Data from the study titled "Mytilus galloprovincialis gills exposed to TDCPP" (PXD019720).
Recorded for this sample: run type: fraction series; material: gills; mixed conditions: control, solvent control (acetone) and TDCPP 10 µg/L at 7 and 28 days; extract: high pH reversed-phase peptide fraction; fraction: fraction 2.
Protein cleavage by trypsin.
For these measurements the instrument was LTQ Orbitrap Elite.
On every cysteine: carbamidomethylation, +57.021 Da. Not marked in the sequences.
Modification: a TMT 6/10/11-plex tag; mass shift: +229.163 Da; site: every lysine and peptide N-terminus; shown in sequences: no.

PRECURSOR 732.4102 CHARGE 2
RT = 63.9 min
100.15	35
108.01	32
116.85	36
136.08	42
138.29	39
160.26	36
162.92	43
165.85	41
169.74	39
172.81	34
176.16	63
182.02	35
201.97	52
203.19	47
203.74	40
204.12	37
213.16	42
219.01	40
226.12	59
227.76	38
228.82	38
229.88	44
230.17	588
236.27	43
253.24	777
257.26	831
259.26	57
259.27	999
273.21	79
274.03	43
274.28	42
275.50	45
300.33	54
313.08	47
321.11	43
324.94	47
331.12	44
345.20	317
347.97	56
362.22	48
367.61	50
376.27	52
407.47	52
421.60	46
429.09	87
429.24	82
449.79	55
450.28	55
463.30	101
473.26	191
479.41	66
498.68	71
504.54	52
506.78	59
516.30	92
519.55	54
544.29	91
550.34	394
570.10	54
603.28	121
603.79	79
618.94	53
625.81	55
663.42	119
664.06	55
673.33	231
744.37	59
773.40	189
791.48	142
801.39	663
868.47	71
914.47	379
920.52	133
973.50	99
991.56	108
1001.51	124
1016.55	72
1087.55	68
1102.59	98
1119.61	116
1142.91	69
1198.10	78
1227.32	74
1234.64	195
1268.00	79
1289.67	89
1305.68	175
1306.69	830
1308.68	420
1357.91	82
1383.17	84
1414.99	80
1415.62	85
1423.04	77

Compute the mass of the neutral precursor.
The m/z less the proton mass (1.00728), all multiplied by 2, is 1462.806 Da.

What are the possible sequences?
DQAEQISSK - very strong, 99%

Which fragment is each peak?
376.27 = y1, 463.30 = y2, 550.34 = y3, 663.42 = y4, 791.48 = y5, 920.52 = y6, 991.56 = y7, 1119.61 = y8, 345.20 = b1, 473.26 = b2, 544.29 = b3, 673.33 = b4, 801.39 = b5, 914.47 = b6, 1001.51 = b7, 1102.59 = y8-NH3, 516.30 = a3, 773.40 = a5, 230.17 = whole tag

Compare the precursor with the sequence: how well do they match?
Calculation gives m/z 732.4089, hence an error of +1.7 ppm.

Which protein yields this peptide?
Spectrin alpha (MGAL_10B045158, A0A8B6D810), residues 330 to 338.